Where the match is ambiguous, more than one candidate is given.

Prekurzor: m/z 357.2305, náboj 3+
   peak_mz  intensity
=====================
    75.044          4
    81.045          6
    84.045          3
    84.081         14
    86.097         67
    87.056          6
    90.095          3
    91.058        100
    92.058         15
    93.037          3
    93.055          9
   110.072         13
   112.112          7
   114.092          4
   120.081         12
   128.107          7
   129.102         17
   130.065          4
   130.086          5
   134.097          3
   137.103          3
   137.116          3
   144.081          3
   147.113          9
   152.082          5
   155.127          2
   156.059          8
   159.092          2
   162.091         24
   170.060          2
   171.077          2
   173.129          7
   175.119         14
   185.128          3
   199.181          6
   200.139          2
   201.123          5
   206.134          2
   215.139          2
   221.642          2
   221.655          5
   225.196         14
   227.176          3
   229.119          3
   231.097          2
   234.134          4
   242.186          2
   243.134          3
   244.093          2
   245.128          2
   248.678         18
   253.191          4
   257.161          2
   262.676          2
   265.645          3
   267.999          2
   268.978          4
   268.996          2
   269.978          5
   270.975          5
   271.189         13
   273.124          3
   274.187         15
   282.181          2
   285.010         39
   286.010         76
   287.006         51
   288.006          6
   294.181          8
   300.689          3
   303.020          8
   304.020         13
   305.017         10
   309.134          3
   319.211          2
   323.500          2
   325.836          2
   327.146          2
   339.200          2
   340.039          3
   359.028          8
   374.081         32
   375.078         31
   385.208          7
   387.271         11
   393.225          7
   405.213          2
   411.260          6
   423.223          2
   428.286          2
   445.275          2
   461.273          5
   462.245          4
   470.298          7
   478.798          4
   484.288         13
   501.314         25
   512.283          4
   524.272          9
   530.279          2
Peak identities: 86.097 = imm. L/I, 501.314 = y4, 274.187 = y2, 84.081 = imm. K-NH3, 175.119 = y1, 484.288 = y4-NH3, 387.271 = y3, 470.298 = b4, 87.056 = imm. N, 478.798 = y8++, 257.161 = y2-NH3, 242.186 = b2, 339.200 = b3-H2O
Peptide call: LKDLVNLVR, near certain
PTMs: none | Theoretical neutral mass: 1068.6655 Da | Mass error: +3.9 ppm | Matched intensity: 19% | Cleavages seen: 7 of 8 | Neutral mass: 1068.670 Da | Stretches of unproven order: D3-L4

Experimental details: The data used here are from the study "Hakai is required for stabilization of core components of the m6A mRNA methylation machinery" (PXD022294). Sample: Drosophila melanogaster. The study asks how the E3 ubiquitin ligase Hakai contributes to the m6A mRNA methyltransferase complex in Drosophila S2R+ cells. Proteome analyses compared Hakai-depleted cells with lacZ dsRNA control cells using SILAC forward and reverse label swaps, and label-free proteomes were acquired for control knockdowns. Sample conditions: strain: S2R+; material: cells; silac mix: Hakai knockdown (heavy) vs lacZ control knockdown (light), forward. Enzyme used for proteolysis: trypsin. Acquired on Q Exactive Plus with HCD.